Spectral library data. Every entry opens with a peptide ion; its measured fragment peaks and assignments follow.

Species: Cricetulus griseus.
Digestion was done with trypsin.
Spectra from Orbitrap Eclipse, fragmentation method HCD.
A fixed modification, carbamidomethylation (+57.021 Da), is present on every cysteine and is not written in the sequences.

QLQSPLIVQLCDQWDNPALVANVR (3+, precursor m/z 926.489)
[159.092,0.15] [Imm-W]|[175.119,0.29] [y1]|[181.624,0.24]|[214.155,0.13] [a2]|[227.103,0.30]|[228.134,0.13]|
[230.077,0.23]|[242.150,0.11] [b2]|[301.115,0.22]|[314.135,0.12]|[340.187,0.33]|[347.172,0.25]|
[388.231,0.18] [y3]|[415.157,0.16]|[418.267,0.22]|[439.255,0.13]|[459.268,0.71] [y4]|[489.304,0.23]|
[517.210,0.10] [int. QLCD]|[558.337,0.38] [y5]|[602.388,0.28]|[640.290,0.13]|[667.378,0.11] [b6]|[671.421,0.22] [y6]|
[673.426,0.51]|[683.806,0.12]|[698.926,0.27]|[742.458,0.13] [y7]|[763.444,0.13]|[779.955,0.11]|
[780.461,0.33] [b7]|[786.510,0.54]|[805.858,0.16]|[839.512,0.65] [y8]|[857.547,0.46]|[879.531,0.17] [b8]|
[937.447,0.18]|[938.450,0.34]|[950.397,0.12]|[953.555,0.21] [y9]|[954.557,0.23] [y9 isotope]|[958.595,1.00]|
[1057.663,0.67]|[1068.580,0.38] [y10]|[1069.584,0.41] [y10 isotope]|[1097.469,0.43]|[1170.748,0.18]|[1196.538,0.57]|
[1211.566,0.17]|[1212.566,0.24]|[1254.659,0.15] [y11]|[1255.663,0.24]|[1279.569,0.14]|[1297.583,0.24]|
[1299.789,0.11]|[1348.595,0.13]|[1359.635,0.24]|[1366.605,0.29]|[1384.617,0.38]|[1396.844,0.48]|
[1498.749,0.12]|[1506.706,0.21]|[1584.926,0.10]|[1610.711,0.12]
Confidence: firm, 99%